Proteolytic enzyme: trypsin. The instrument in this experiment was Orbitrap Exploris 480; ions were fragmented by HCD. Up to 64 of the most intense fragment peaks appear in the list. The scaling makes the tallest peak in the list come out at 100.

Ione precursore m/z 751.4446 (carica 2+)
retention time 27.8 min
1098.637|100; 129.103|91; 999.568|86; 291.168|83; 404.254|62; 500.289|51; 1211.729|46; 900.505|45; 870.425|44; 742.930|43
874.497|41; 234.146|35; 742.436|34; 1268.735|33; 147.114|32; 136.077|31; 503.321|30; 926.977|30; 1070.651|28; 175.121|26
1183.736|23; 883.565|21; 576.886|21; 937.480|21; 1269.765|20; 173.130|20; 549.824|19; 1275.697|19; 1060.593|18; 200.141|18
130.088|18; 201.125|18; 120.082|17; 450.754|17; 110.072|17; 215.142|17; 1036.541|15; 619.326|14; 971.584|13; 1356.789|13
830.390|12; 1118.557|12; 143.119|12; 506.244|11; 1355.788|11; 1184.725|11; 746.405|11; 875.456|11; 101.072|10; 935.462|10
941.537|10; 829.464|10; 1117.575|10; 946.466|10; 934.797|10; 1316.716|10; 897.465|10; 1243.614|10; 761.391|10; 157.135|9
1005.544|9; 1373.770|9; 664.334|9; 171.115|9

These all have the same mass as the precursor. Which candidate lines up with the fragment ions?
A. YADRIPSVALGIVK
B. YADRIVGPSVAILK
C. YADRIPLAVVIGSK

Candidate C. Ion types: b and y; matched: 6 for A, 6 for B and 19 for C.

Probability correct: 0.99
Marked peaks: 129.10 y1-H2O; 130.09 y1-NH3; 136.08 imm. Y; 143.12 internal AV-CO; 147.11 y1; 171.12 internal AV; 234.15 y2; 291.17 y3; 404.25 y4; 450.75 b8++; 500.29 b9++; 503.32 y5; 506.24 b4; 549.82 b10++; 576.89 y11++; 619.33 b5; 742.44 precursor-H2O++; 742.93 precursor-NH3++; 829.46 b7; 883.57 y9; 900.51 b8; 999.57 b9; 1070.65 a10; 1098.64 b10; 1183.74 a11; 1211.73 b11; 1268.74 b12; 1355.79 b13; 1356.79 b13 13C